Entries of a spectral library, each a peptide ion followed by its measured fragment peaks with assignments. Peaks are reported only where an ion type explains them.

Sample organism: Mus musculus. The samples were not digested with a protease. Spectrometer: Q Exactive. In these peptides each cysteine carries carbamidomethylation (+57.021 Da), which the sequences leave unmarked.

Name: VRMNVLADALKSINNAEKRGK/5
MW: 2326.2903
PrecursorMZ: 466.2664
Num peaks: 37
102.055 2 E immonium
120.080 7 b(2)-NH3++
129.102 16 y(1)-H2O
147.112 2 y(1)
157.133 5 int. LA-CO
159.075 3 int. AD-CO
173.127 2 int. SI-CO
185.127 3 int. LA
187.070 4 int. AD
201.122 3 int. SI
239.149 3 b(2)-NH3
256.176 2 b(2)
258.107 5 int. ADA
387.215 2 b(3)
473.260 3 a(4)
488.329 3 y(4)
501.258 33 b(4)
572.332 21 a(5)
583.300 3 b(5)-NH3
600.326 28 b(5)
617.370 5 y(5)
688.408 4 y(6)
713.412 2 b(6)
916.495 4 y(8)
1099.574 4 y(10)-NH3
1116.604 19 y(10)
1227.678 8 y(11)-NH3
1244.701 24 y(11)
1340.757 2 y(12)-NH3
1357.782 11 y(12)
1428.821 23 y(13)
1526.818 3 y(14)-NH3
1543.847 39 y(14)
1597.864 13 y(15)-NH3
1614.880 100 y(15)
1709.959 7 y(16)-H2O
1727.961 45 y(16)
Match probability: 99%